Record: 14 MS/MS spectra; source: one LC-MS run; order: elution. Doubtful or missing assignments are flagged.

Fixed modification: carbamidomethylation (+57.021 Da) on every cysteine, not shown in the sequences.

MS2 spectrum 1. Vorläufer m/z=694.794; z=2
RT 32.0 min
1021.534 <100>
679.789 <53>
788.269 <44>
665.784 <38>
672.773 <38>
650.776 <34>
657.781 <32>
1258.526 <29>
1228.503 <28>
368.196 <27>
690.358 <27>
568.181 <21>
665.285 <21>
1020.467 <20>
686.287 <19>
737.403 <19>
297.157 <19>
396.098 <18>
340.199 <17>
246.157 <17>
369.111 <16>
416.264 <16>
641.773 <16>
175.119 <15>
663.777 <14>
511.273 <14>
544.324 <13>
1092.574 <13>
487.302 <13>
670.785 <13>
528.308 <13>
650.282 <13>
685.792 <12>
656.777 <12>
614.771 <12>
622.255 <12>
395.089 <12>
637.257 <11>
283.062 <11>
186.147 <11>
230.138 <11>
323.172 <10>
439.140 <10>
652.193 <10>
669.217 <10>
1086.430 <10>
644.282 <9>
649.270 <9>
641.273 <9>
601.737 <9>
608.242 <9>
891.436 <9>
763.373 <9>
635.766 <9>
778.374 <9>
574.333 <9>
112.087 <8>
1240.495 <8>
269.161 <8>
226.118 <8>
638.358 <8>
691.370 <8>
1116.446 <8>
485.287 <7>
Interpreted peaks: 175.12 (y1), 246.16 (y2), 416.26 (y4), 487.30 (y5), 574.33 (y6), 737.40 (y7), 652.19 (b6), 1228.50 (y11-H2O), 685.79 (precursor-H2O++), 686.29 (precursor-NH3++), 112.09 (immonium R-NH3)
Hits:
1) AAAQEQYSAAVAR and an iron(III) ion in place of three protons (+52.911 Da), position not fixed by the fragments (40%)
Precursor neutral mass: 1387.573 Da

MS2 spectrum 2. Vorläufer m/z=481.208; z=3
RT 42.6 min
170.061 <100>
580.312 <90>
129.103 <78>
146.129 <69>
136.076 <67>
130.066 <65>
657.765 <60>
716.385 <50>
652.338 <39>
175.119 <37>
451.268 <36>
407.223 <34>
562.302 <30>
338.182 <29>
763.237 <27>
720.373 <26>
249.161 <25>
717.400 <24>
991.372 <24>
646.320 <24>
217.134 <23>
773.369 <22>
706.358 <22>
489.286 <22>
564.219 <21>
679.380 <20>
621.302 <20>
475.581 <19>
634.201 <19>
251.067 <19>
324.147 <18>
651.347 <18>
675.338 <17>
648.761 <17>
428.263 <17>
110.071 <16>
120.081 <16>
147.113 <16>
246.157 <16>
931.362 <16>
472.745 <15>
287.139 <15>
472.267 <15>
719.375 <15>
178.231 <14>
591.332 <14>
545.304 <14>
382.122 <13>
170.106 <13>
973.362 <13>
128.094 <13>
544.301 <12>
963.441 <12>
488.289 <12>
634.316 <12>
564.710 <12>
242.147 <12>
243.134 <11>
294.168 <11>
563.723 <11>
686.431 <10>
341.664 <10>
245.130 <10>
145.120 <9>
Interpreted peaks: 175.12 (y1), 338.18 (y2), 451.27 (y3), 580.31 (y4), 679.38 (y5), 564.22 (y8++), 634.20 (b4), 763.24 (b5), 382.12 (b5++), 562.30 (y4-H2O), 110.07 (immonium H), 136.08 (immonium Y)
Hits:
1) KWHEEVEIYR with an iron(III) ion in place of three protons (+52.911 Da); the site is not settled (90%)
Protein's organism: Bos taurus
Precursor neutral mass: 1440.602 Da

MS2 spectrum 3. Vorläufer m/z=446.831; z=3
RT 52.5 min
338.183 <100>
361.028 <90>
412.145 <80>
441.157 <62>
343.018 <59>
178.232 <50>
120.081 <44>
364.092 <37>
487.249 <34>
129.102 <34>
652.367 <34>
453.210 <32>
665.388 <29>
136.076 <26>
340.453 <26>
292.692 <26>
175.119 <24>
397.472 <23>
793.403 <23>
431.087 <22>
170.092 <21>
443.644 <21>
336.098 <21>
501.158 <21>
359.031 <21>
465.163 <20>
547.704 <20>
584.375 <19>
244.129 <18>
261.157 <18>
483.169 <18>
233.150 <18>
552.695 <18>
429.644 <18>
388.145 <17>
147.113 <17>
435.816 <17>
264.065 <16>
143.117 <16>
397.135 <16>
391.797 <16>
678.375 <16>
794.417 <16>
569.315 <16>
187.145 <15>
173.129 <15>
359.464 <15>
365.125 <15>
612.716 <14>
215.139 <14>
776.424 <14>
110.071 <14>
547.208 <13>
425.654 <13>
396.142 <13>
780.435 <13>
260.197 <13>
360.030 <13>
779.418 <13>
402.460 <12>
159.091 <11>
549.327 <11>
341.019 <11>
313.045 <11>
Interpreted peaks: 175.12 (y1), 338.18 (y2), 453.21 (y3), 425.65 (y6++), 483.17 (y7++), 547.21 (y8++), 612.72 (y9++), 441.16 (precursor-NH3+++), 136.08 (immonium Y)
Hits:
1) NMQDMVEDYR plus a calcium ion in place of two protons (+37.947 Da), site not determined (90%)
Protein's organism: Homo sapiens
Precursor neutral mass: 1337.471 Da

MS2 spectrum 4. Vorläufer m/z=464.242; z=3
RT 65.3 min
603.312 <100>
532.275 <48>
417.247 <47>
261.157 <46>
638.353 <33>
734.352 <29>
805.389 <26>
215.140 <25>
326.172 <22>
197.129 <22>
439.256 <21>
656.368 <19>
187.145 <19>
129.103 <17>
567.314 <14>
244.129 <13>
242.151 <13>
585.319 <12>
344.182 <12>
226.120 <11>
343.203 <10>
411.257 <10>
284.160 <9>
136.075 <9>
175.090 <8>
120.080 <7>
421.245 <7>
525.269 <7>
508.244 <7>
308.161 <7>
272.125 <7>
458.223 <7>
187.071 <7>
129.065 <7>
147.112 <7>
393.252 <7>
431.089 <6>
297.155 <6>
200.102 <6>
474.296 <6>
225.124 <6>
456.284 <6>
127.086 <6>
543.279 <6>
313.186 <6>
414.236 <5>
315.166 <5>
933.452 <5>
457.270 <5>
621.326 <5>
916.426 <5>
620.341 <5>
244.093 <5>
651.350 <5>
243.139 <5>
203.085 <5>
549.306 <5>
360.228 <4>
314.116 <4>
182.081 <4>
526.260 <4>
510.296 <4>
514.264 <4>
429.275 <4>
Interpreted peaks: 147.11 (y1), 261.16 (y2), 360.23 (y3), 417.25 (y4), 532.28 (y5), 603.31 (y6), 734.35 (y7), 805.39 (y8), 933.45 (y9), 344.18 (b3), 457.27 (b4), 585.32 (b5), 656.37 (b6), 129.10 (y1-H2O), 244.13 (y2-NH3), 343.20 (y3-NH3), 514.26 (y5-H2O), 916.43 (y9-NH3), 225.12 (b2-H2O), 326.17 (b3-H2O), 439.26 (b4-H2O), 567.31 (b5-H2O), 638.35 (b6-H2O), 215.14 (a2), 429.28 (a4), 458.22 (precursor-NH3+++), 175.09 (internal AM-CO), 187.07 (internal AD), 200.10 (internal QA), 203.09 (internal AM), 242.15 (internal LQ), 244.09 (internal ADG), 272.13 (internal DGV), 313.19 (internal LQA), 414.24 (internal TLQA), 456.28 (internal LTLQ)
Hits:
1) ELTLQAMADGVNK picked at isotope +1 (99%)
Calculated mass: 1388.6970 Da
Protein's organism: Mus musculus
Precursor neutral mass: 1389.704 Da (M+1 peak)

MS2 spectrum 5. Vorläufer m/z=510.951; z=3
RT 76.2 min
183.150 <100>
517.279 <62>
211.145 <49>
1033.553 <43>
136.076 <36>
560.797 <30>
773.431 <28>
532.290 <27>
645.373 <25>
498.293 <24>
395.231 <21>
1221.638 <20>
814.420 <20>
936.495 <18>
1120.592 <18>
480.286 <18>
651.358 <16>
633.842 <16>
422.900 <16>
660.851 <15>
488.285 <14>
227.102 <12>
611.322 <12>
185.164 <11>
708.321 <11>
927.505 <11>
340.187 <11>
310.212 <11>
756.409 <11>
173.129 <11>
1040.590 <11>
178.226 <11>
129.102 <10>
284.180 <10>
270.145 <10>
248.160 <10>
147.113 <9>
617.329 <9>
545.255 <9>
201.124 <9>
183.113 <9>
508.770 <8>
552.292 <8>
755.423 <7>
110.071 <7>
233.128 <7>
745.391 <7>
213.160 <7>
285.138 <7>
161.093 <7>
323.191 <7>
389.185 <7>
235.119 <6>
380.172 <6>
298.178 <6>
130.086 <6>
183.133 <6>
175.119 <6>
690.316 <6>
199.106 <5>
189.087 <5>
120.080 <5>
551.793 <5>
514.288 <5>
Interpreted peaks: 147.11 (y1), 248.16 (y2), 395.23 (y3), 532.29 (y4), 645.37 (y5), 323.19 (y5++), 773.43 (y6), 936.50 (y7), 1033.55 (y8), 517.28 (y8++), 1120.59 (y9), 560.80 (y9++), 1221.64 (y10), 611.32 (y10++), 660.85 (y11++), 211.15 (b2), 310.21 (b3), 498.29 (b5), 129.10 (y1-H2O), 130.09 (y1-NH3), 755.42 (y6-H2O), 756.41 (y6-NH3), 508.77 (y8-NH3++), 551.79 (y9-H2O++), 480.29 (b5-H2O), 183.15 (a2), 161.09 (internal TS-CO), 173.13 (internal VT-CO), 183.11 (internal VT-H2O), 185.16 (internal IV-CO), 189.09 (internal TS), 201.12 (internal VT), 213.16 (internal IV), 285.14 (internal HF), 389.19 (internal PYQ), 110.07 (immonium H), 120.08 (immonium F), 136.08 (immonium Y)
Hits:
1) PIVTSPYQIHFTK (99%)
Calculated mass: 1529.8242 Da
Precursor neutral mass: 1529.831 Da
Cleavage: one end was not made by the enzyme

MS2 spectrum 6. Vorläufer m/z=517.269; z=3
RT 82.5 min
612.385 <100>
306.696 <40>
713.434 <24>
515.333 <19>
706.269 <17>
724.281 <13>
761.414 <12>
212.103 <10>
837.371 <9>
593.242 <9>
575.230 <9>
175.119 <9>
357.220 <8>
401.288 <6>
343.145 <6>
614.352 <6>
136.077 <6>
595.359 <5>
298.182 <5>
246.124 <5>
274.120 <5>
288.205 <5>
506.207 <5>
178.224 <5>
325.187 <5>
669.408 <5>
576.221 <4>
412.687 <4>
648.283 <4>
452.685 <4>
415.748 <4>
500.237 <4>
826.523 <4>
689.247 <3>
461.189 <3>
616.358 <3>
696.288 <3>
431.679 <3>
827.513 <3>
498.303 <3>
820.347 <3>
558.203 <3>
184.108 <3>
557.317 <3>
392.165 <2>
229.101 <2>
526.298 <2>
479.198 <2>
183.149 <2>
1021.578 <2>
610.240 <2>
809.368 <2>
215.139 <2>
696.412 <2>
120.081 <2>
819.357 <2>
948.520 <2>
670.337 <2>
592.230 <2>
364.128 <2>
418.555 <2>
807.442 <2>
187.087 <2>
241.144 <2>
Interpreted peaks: 175.12 (y1), 288.21 (y2), 401.29 (y3), 515.33 (y4), 612.39 (y5), 306.70 (y5++), 713.43 (y6), 357.22 (y6++), 826.52 (y7), 212.10 (b2), 343.15 (b3), 506.21 (b4), 593.24 (b5), 724.28 (b6), 837.37 (b7), 498.30 (y4-NH3), 595.36 (y5-NH3), 298.18 (y5-NH3++), 696.41 (y6-NH3), 575.23 (b5-H2O), 706.27 (b6-H2O), 819.36 (b7-H2O), 820.35 (b7-NH3), 184.11 (a2), 696.29 (a6), 809.37 (a7), 215.14 (internal IT), 229.10 (internal PM), 325.19 (internal PNI), 392.17 (internal PMY), 479.20 (internal PMYS), 610.24 (internal PMYSM), 136.08 (immonium Y)
Hits:
1) NPMYSMITPNILR (98%)
Calculated mass: 1548.7793 Da
Protein's organism: Bos taurus
Precursor neutral mass: 1548.785 Da
Cleavage: one end was not made by the enzyme

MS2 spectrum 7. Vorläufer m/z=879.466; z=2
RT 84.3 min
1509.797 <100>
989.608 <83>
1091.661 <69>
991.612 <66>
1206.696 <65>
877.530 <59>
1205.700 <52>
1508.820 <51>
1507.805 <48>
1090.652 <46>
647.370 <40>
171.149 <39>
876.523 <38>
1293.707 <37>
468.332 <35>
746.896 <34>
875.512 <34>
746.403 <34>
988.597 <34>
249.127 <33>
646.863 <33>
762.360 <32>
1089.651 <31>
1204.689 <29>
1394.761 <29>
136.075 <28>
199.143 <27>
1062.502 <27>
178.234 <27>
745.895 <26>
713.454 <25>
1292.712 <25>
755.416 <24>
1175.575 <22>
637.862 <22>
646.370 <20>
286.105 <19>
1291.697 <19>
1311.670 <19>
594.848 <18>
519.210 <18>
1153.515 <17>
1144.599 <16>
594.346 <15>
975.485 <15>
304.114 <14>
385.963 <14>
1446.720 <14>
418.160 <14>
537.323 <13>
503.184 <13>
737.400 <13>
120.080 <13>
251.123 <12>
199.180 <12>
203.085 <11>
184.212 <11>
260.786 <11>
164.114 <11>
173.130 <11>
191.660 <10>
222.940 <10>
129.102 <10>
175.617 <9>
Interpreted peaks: 249.13 (y2), 199.14 (b2), 468.33 (b4), 875.51 (b7), 988.60 (b8), 1089.65 (b9), 1204.69 (b10), 1291.70 (b11), 1507.81 (b13), 171.15 (a2), 286.11 (internal TN[+0.9840]S-H2O), 304.11 (internal TN[+0.9840]S), 120.08 (immonium F), 136.08 (immonium Y), 876.52 (b7 isotope), 877.53 (b7 2nd isotope), 989.61 (b8 isotope), 1090.65 (b9 isotope), 1091.66 (b9 2nd isotope), 1205.70 (b10 isotope), 1206.70 (b10 2nd isotope), 1292.71 (b11 isotope), 1293.71 (b11 2nd isotope), 1508.82 (b13 isotope)
Hits:
1) VVIRPFYLTN[+0.9840]STDMV picked at isotope +2 (65%)
2) VVIRPFYLTNSTDMV picked at isotope +3 (15%)
Precursor neutral mass: 1756.917 Da (M+2 peak)

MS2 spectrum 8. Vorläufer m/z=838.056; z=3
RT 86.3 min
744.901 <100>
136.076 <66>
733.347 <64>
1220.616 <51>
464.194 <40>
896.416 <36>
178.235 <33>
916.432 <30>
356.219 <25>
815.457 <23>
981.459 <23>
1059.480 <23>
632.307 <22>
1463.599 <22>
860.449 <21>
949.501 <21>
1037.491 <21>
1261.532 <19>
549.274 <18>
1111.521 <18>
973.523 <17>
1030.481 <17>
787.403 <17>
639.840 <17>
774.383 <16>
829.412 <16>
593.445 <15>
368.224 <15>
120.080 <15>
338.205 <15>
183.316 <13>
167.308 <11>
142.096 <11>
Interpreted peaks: 632.31 (y5), 733.35 (y6), 896.42 (y7), 1059.48 (y8), 1261.53 (y10), 1463.60 (y12), 916.43 (b8-H2O), 356.22 (internal ELL), 136.08 (immonium Y)
Hits:
1) EYNELLTAISDSDYYTDDINR picked at isotope +2 (90%)
Calculated mass: 2509.1133 Da
Protein's organism: Mus musculus
Precursor neutral mass: 2511.146 Da (M+2 peak)

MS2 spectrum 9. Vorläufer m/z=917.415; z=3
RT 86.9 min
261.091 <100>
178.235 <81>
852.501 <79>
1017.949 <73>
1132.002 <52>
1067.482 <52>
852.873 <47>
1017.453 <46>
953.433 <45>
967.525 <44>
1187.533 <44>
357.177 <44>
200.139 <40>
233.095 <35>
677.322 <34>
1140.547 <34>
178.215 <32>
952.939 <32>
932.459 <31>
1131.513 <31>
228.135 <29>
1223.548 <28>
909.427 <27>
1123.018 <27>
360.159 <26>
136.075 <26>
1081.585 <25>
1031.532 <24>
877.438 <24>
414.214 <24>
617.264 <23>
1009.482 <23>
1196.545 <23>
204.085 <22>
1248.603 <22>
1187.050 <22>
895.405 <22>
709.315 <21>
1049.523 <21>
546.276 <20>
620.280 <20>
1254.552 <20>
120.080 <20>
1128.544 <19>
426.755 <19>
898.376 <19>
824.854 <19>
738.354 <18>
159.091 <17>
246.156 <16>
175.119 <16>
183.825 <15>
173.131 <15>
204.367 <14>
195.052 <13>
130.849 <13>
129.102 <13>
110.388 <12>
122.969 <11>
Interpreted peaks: 175.12 (y1), 246.16 (y2), 546.28 (y4), 677.32 (y5), 877.44 (y7), 1254.55 (y10), 709.32 (y11++), 852.87 (y14++), 909.43 (y15++), 952.94 (y16++), 1017.45 (y17++), 1131.51 (y19++), 261.09 (b2), 360.16 (b3), 617.26 (b5), 233.10 (a2), 357.18 (internal EVQ), 120.08 (immonium F), 136.08 (immonium Y), 953.43 (y16++ isotope), 1017.95 (y17++ isotope)
Hits:
1) MEVQEVESLGETYDFDSIMHYAR picked at isotope +1 (99%)
Calculated mass: 2748.2047 Da
Protein's organism: Mus musculus
Precursor neutral mass: 2749.223 Da (M+1 peak)

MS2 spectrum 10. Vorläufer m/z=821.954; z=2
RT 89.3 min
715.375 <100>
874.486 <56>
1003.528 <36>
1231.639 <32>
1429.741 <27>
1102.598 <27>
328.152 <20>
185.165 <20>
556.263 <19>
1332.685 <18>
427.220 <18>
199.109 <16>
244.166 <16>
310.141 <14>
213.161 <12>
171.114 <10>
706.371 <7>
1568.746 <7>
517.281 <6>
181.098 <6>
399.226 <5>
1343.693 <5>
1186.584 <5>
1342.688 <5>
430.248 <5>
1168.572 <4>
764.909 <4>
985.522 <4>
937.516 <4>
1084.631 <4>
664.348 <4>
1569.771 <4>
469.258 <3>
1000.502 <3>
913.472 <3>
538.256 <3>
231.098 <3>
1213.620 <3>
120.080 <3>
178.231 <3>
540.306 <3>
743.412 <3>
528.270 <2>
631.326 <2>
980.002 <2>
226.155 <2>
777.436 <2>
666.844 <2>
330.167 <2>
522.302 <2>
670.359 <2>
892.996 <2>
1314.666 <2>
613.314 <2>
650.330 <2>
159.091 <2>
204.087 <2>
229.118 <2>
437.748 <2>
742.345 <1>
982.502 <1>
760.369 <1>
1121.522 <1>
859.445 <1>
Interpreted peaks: 244.17 (y2), 430.25 (y3), 517.28 (y4), 664.35 (y5), 777.44 (y6), 874.49 (y7), 437.75 (y7++), 1003.53 (y8), 1102.60 (y9), 1231.64 (y10), 1332.69 (y11), 666.84 (y11++), 1429.74 (y12), 715.38 (y12++), 764.91 (y13++), 213.16 (b2), 540.31 (b5), 226.16 (y2-H2O), 985.52 (y8-H2O), 1213.62 (y10-H2O), 1314.67 (y11-H2O), 706.37 (y12-H2O++), 185.17 (a2), 171.11 (internal PT-CO), 181.10 (internal PT-H2O), 199.11 (internal PT), 229.12 (internal EV), 231.10 (internal TE), 310.14 (internal PTE-H2O), 328.15 (internal PTE), 330.17 (internal TEV), 427.22 (internal VPTE), 556.26 (internal PTEVE), 631.33 (internal PLFSW), 120.08 (immonium F), 159.09 (immonium W)
Hits:
1) IVPTEVEPLFSWPK picked at isotope +1 (99%)
Calculated mass: 1640.8814 Da
Protein's organism: Mus musculus
Precursor neutral mass: 1641.893 Da (M+1 peak)

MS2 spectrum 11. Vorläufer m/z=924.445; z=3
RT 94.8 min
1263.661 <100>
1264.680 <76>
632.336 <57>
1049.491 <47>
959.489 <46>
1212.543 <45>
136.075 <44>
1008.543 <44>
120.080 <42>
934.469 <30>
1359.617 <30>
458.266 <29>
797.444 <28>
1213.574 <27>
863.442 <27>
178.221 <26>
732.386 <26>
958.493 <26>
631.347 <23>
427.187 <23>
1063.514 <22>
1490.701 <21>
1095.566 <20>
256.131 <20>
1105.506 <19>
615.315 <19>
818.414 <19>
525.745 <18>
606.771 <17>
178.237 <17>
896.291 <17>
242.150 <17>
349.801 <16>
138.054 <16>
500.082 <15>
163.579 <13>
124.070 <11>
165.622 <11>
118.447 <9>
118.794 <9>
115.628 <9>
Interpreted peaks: 458.27 (y4), 797.44 (y7), 1008.54 (y9), 1095.57 (y10), 1263.66 (y12), 632.34 (y12++), 818.41 (b7), 1049.49 (b9), 1212.54 (b10), 1359.62 (b11), 256.13 (internal PAS), 120.08 (immonium F), 136.08 (immonium Y)
Hits:
1) TPMEIFVCAYFM[+15.9949]PASPNPELPDVK picked at isotope +2 (90%)
Calculated mass: 2768.2900 Da
Protein's organism: Bos taurus
Precursor neutral mass: 2770.313 Da (M+2 peak)

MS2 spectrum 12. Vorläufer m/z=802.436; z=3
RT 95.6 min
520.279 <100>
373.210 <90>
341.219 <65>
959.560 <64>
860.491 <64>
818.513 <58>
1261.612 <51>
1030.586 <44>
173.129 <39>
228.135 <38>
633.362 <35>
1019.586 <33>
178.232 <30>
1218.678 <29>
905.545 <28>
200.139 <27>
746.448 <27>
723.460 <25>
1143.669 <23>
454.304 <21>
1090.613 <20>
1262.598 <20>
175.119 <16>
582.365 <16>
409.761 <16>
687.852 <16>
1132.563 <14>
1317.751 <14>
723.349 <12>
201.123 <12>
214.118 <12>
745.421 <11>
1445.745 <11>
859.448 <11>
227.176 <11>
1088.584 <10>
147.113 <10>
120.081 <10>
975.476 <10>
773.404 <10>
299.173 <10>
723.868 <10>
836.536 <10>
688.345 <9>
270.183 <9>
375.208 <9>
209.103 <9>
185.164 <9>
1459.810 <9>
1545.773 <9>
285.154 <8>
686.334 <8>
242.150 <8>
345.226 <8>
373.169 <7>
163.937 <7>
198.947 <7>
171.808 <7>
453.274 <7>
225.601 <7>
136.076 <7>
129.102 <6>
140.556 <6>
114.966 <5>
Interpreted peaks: 147.11 (y1), 373.21 (y3), 520.28 (y4), 633.36 (y5), 746.45 (y6), 860.49 (y7), 959.56 (y8), 1030.59 (y9), 1143.67 (y10), 773.40 (y14++), 228.14 (b2), 341.22 (b3), 454.30 (b4), 582.37 (b5), 745.42 (b6), 1132.56 (b10), 1261.61 (b11), 1445.75 (b13), 129.10 (y1-H2O), 200.14 (a2), 214.12 (internal VN), 227.18 (internal LL), 242.15 (internal LQ), 285.15 (internal AVN), 120.08 (immonium F), 136.08 (immonium Y)
Hits:
1) NLLLQYNSGEELAVNIIFPEK picked at isotope +1 (99%)
Calculated mass: 2403.2686 Da
Protein's organism: Mus musculus
Precursor neutral mass: 2404.286 Da (M+1 peak)

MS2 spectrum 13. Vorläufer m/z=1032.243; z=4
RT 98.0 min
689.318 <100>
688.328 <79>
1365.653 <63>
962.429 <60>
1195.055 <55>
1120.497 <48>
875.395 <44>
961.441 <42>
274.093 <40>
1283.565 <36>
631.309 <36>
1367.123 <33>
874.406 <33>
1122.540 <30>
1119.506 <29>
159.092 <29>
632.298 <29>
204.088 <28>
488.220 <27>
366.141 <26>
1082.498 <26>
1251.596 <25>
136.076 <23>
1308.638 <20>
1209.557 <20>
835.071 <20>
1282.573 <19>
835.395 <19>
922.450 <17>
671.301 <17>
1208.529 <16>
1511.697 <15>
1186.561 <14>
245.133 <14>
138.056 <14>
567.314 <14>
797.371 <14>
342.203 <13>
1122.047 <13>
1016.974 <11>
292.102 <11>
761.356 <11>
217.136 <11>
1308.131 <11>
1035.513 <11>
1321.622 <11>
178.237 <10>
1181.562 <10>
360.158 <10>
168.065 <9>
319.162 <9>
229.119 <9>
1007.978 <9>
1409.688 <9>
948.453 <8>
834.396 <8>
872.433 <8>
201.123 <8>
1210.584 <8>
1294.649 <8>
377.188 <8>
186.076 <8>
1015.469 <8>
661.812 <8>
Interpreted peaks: 631.31 (y6), 688.33 (y7), 874.41 (y8), 961.44 (y9), 1119.51 (y11), 1282.57 (y12), 245.13 (b2), 360.16 (b3), 488.22 (b4), 1208.53 (b10), 1321.62 (b11), 1016.97 (b18++), 1082.50 (b19++), 1195.06 (b21++), 1251.60 (b22++), 1308.13 (b23++), 1365.65 (b24++), 671.30 (y7-NH3), 1007.98 (b18-H2O++), 217.14 (a2), 201.12 (internal SI), 229.12 (internal LD), 342.20 (internal DII), 567.31 (internal PQLID), 136.08 (immonium Y), 159.09 (immonium W), 1308.64 (b23++ isotope)
Hits:
1) MLDQPFM[+15.9949]TDIIEASSISHMPQLIDIYSASWGPTDNGK picked at isotope +1 (65%)
2) MLDQPFM[+15.9949]TDIIEASSISHMPQLIDIYSASWGPTDN[+0.9840]GK (25%)
Protein's organism: Mus musculus
Precursor neutral mass: 4124.943 Da (M+1 peak)

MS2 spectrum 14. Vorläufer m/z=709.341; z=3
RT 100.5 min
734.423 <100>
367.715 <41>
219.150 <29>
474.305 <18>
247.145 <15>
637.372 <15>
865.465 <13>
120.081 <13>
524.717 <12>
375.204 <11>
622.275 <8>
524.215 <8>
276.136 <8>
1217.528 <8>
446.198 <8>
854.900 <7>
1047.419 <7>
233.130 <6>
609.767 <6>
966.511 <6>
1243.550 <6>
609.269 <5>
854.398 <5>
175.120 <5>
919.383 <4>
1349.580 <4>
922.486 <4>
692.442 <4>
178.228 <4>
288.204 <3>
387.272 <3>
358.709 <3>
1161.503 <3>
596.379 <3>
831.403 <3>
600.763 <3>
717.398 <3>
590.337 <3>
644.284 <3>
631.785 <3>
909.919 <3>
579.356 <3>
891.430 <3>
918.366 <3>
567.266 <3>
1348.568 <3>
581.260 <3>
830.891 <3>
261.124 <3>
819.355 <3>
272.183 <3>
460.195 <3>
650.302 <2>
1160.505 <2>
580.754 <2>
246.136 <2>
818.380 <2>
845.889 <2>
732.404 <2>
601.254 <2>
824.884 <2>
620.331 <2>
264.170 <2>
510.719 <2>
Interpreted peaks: 175.12 (y1), 288.20 (y2), 387.27 (y3), 474.31 (y4), 637.37 (y5), 734.42 (y6), 367.72 (y6++), 966.51 (y8), 247.15 (b2), 375.20 (b3), 865.47 (b7), 1047.42 (b8), 1160.51 (b9), 717.40 (y6-NH3), 358.71 (y6-H2O++), 622.28 (y10-H2O++), 1243.55 (b10-H2O), 219.15 (a2), 233.13 (internal PY-CO), 261.12 (internal PY), 276.14 (internal FQ), 120.08 (immonium F)
Hits:
1) VFQPFFVELTMPYSVIR plus an iron(III) ion in place of three protons (+52.911 Da), site not determined (90%)
Protein's organism: Bos taurus
Precursor neutral mass: 2125.001 Da

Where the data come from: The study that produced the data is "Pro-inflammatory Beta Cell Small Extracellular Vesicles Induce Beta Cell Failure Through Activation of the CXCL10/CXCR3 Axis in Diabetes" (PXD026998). Organism: Mus musculus. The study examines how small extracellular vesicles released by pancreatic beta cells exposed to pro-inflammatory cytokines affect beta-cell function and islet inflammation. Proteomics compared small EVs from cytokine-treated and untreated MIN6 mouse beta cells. Sample conditions: strain: MIN6; material: small extracellular vesicles from beta cells. Enzyme: trypsin. MS instrument: Orbitrap Fusion Lumos | fragmentation: HCD.